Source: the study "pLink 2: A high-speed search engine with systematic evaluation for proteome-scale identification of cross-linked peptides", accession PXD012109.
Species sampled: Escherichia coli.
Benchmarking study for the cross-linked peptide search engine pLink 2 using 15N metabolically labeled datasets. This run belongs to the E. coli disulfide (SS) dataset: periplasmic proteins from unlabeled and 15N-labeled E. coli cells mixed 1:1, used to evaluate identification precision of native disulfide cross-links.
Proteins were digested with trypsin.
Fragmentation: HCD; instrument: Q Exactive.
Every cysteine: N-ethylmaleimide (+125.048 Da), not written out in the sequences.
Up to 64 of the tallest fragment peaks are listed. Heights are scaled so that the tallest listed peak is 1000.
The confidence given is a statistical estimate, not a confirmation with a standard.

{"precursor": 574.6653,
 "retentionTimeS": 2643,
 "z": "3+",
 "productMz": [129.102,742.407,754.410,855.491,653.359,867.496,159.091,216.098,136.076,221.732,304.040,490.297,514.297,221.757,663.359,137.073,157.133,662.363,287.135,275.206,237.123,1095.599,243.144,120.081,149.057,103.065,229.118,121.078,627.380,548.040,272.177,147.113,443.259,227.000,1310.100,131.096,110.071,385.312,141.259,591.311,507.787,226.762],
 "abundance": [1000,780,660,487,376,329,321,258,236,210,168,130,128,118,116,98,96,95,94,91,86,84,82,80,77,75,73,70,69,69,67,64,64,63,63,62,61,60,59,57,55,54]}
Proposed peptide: KVSQALDILTYTNKK (99%)
PTMs: none
Molecular formula: C77H132N20O24
Calculated monoisotopic mass: 1720.9723 Da
Error: +1.0 ppm
Intensity explained: 69%
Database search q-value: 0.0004
Neutral mass: 1720.974 Da
Order not shown by the fragments: K1-Q4, T12-N13
Annotation: {"129.102": "y1-18", "742.407": "b7", "754.410": "y6", "855.491": "b8", "653.359": "y5", "867.496": "y7", "216.098": "internal SQ", "136.076": "imm(Y)", "490.297": "y4", "514.297": "b5", "287.135": "internal SQA", "275.206": "y2", "1095.599": "y9", "243.144": "internal NK", "229.118": "internal LD", "627.380": "b6", "147.113": "y1", "443.259": "b4"}